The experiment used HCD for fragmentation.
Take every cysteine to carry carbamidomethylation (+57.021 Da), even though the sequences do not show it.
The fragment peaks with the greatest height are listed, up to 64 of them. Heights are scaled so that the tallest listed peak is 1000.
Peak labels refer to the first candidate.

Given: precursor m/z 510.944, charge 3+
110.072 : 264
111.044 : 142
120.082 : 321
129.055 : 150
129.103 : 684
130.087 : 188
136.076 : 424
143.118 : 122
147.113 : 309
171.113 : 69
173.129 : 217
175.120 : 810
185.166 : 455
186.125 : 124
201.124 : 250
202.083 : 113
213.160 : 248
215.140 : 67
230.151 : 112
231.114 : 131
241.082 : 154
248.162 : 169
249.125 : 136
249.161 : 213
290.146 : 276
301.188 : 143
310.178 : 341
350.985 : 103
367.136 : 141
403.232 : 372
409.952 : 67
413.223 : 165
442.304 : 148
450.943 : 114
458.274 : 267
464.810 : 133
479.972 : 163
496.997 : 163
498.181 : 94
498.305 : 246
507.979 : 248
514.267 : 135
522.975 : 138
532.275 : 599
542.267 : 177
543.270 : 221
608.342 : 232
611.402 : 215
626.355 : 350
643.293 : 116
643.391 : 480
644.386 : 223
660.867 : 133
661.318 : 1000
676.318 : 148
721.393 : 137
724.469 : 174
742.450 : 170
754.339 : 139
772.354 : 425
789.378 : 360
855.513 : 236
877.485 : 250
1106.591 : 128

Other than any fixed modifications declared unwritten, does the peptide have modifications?
None to report.

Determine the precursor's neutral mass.
In daltons, 1529.810, from (m/z − 1.00728) × 3.

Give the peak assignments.
175.120	y1
230.151	b2
290.146	y2
403.232	y3
442.304	b4
514.267	y4-H2O
532.275	y4
626.355	b6-NH3
661.318	y5
742.450	b7
772.354	y6-NH3
789.378	y6

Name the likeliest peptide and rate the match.
KTVLSNVQEELDR
Certainty: confident

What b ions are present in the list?
b2, b4 and b7.